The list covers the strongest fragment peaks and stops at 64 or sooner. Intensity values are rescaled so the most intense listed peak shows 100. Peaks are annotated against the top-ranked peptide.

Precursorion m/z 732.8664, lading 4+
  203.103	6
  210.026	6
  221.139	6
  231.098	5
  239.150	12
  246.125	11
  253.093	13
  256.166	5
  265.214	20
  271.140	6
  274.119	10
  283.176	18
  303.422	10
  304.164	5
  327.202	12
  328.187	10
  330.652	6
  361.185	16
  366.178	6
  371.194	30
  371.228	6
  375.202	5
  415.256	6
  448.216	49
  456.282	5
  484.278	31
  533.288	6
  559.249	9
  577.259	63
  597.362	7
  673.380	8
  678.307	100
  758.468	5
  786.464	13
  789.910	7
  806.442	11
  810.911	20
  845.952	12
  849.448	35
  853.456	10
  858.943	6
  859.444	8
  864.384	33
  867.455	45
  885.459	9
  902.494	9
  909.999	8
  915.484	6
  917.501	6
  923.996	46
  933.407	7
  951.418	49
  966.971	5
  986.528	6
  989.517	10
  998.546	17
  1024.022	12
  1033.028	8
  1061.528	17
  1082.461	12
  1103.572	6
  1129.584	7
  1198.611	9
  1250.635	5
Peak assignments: y2 +ER 304.16; y3 +G 361.19; y4 +S 448.22; y5 +E 577.26; y6 +T 678.31; y7 +W 864.38; y8 +S 951.42; y9 +M 1082.46; b2 +[Carbamyl]-LV 256.17; b3 +D 371.19; b4 +I 484.28; b5 +L 597.36; b7 +HD 849.45; b9 +PD 1061.53; b14²⁺ 810.91; b15²⁺ +L 867.46; b16²⁺ +L 924.00; b17²⁺ +M 989.52; b18²⁺ +S 1033.03; y5-H2O 559.25; y6-H2O²⁺ 330.65; y8-H2O 933.41; b15-NH3²⁺ 858.94; b16-NH3²⁺ 915.48; b18-H2O²⁺ 1024.02; a4 456.28; internal TE-CO 203.10; internal TE 231.10; internal SW-CO 246.13; internal HD 253.09; internal SW 274.12; internal VDI 328.19; internal LHD 366.18; b15-NH3²⁺+i 859.44
Rank 1: [Carbamyl]-LVDILHDPDQRFAGLLMSWTESGER (probable)
Elemental formula: C128H198N36O41S
Share of listed intensity explained: 72%
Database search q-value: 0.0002

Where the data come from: The sample is from Candidatus Nitrospira inopinata. The protease used was trypsin. Note that the data were acquired on Q Exactive HF with HCD fragmentation.